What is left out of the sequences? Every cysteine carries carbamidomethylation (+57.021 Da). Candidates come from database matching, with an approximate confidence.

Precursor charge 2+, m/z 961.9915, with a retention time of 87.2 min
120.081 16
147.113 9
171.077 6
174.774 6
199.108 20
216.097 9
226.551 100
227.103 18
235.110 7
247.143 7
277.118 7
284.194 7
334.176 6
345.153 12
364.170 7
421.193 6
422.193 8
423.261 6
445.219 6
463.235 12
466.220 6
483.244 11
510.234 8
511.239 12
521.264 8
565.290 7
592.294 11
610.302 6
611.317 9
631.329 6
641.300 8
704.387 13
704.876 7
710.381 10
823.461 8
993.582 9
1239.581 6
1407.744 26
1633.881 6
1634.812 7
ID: TSTPEPTTDGIIWTYLK
Certainty: highly likely
Precursor mass error: +0.6 ppm
Matched intensity: 19%
Backbone bonds with an ion: 6 of 16
Precursor neutral mass: 1921.968 Da
Order not fixed by the main ion series: T1-E5, P6-D9, G10-I11, W13-T14, Y15-L16
What each peak is:
ion	m/z
y1	147.113
y3	423.261
y5	710.381
y6	823.461
y8	993.582
y12	1407.744
y12++	704.387
b2-H2O	171.077

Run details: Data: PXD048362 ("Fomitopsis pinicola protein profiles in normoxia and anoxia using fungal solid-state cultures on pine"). The sample analysed here came from Fomitopsis pinicola. Protein cleavage by trypsin. Data were collected on Orbitrap Exploris 480.